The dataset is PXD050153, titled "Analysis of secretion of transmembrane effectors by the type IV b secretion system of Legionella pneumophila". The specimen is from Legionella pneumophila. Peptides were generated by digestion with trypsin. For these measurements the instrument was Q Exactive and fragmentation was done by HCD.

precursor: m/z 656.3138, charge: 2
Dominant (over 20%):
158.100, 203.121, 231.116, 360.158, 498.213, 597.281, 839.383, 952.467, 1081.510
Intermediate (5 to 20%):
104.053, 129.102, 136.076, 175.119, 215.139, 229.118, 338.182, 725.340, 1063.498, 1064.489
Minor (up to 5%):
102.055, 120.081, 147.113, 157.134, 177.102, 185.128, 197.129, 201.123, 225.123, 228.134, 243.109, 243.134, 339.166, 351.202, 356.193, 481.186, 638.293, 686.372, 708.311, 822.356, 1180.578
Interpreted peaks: 175.12 [y1], 338.18 [y2], 498.21 [y3], 597.28 [y4], 725.34 [y5], 839.38 [y6], 952.47 [y7], 1081.51 [y8], 1180.58 [y9], 231.12 [b2], 360.16 [b3], 481.19 [y3-NH3], 708.31 [y5-NH3], 822.36 [y6-NH3], 1063.50 [y8-H2O], 1064.49 [y8-NH3], 203.12 [a2], 201.12 [internal VE-CO], 215.14 [internal EL-CO], 225.12 [internal EL-H2O], 228.13 [internal LN], 229.12 [internal VE], 243.11 [internal NQ], 243.13 [internal EL], 356.19 [internal LNQ], 102.06 [imm. E], 104.05 [imm. M], 136.08 [imm. Y]
Top candidate: MVELNQVC(+57.02)YR (prob. 99%)
Elemental formula: C55H90N16O17S2
Calculated monoisotopic mass: 1310.6111 Da
Error: +1.5 ppm
Explained intensity: 87%
Bonds covered: 9 of 9